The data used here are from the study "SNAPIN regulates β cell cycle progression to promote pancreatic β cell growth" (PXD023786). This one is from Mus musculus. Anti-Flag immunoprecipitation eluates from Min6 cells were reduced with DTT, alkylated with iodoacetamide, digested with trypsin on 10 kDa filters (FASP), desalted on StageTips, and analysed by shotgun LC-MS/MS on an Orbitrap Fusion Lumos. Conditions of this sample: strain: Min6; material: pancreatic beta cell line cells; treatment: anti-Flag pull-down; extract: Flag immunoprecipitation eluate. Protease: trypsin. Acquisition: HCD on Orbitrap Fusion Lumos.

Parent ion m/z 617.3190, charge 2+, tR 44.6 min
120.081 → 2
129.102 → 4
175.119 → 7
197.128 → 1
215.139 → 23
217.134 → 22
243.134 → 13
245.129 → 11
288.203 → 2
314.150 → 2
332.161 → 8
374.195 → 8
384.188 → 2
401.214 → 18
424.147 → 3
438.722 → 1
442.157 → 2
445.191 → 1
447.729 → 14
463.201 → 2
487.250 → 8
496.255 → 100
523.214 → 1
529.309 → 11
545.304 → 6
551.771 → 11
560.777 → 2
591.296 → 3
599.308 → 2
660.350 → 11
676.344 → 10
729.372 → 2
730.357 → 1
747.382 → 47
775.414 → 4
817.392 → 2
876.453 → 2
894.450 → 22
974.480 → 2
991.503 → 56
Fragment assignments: 120.08: immonium F | 175.12: y1 | 215.14: a2 | 217.13: internal PF-CO | 243.13: b2 | 245.13: internal PF | 314.15: internal PFS-H2O | 332.16: internal PFS | 374.20: y6²⁺ | 384.19: y3-NH3 | 401.21: y3 | 438.72: y7-H2O²⁺ | 447.73: y7²⁺ | 463.20: internal PFSM | 487.25: b4 | 496.26: y8²⁺ | 529.31: y4 | 551.77: y9-H2O²⁺ | 560.78: y9²⁺ | 591.30: internal PFSMK | 660.35: y5 | 729.37: y6-H2O | 730.36: y6-NH3 | 747.38: y6 | 894.45: y7 | 974.48: y8-NH3 | 991.50: y8
Sequences that fit:
- LEPFSMKPER | 99%
PTMs: none | Molecular formula: C55H88N14O16S | Theoretical neutral mass: 1232.6223 Da | Precursor error: +0.9 ppm | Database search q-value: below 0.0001 | Source protein: BLOC-1-related complex subunit 5 (Borcs5, Q9D920) | Position in protein: 183-192 | Taxon: Mus musculus | Measured neutral mass: 1232.623 Da